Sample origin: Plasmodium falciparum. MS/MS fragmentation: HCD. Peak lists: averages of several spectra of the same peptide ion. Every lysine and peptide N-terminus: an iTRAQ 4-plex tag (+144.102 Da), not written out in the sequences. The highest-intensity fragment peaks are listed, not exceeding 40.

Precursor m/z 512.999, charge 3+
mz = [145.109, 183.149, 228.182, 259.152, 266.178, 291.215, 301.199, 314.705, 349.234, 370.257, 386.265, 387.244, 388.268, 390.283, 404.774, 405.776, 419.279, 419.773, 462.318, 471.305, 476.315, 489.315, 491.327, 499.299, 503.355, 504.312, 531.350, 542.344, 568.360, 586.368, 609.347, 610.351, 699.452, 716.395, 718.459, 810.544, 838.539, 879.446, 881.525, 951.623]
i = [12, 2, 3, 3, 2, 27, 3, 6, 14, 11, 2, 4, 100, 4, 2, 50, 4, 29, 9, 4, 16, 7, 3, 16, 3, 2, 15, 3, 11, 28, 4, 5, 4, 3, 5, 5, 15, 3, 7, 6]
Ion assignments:
  291.215 y1 +K
  388.268 y2 +P
  489.315 y3 +T
  586.368 y4 +P
  699.452 y5 +L
  259.152 b1 +N
  531.350 b2 +K
  266.178 b2++
  314.705 b3++ +P
  838.539 b5 +PL
  419.773 b5++
  951.623 b6 +L
  476.315 b6++
  370.257 y2-H2O
  471.305 y3-H2O
  568.360 y4-H2O
  503.355 a2
  810.544 a5
  145.109 intact tag
Best match: NKPPLLPTPK (99%)
PTMs: only the fixed ones; Intensity explained: 67%